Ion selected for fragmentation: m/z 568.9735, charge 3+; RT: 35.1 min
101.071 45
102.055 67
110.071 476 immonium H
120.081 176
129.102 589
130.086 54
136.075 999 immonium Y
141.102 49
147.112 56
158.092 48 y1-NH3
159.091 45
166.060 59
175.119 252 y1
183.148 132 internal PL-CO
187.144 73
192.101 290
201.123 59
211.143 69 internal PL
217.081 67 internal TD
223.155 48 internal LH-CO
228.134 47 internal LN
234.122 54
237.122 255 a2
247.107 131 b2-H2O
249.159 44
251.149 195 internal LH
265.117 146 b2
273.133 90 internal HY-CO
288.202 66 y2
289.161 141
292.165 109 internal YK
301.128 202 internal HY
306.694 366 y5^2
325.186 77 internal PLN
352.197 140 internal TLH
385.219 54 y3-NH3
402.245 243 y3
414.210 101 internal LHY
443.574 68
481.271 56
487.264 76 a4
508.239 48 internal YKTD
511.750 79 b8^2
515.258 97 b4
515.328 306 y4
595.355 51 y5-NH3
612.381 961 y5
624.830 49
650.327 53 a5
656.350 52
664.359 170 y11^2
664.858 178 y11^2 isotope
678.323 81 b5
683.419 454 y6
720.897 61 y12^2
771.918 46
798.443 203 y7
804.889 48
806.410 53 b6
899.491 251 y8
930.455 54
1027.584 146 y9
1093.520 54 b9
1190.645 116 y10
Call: YTLHYKTDAPLNIR (99%)
Modifications: none; Formula: C78H121N21O22; Theoretical neutral mass: 1703.8995 Da; Precursor mass error: -0.5 ppm; Matched intensity: 78%; Bond coverage: 12 of 13; Protein's organism: Homo sapiens; Measured neutral mass: 1703.899 Da

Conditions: Source species: Homo sapiens. Proteolytic enzyme: trypsin. Mass spectrometer Orbitrap Exploris 240, fragmentation HCD.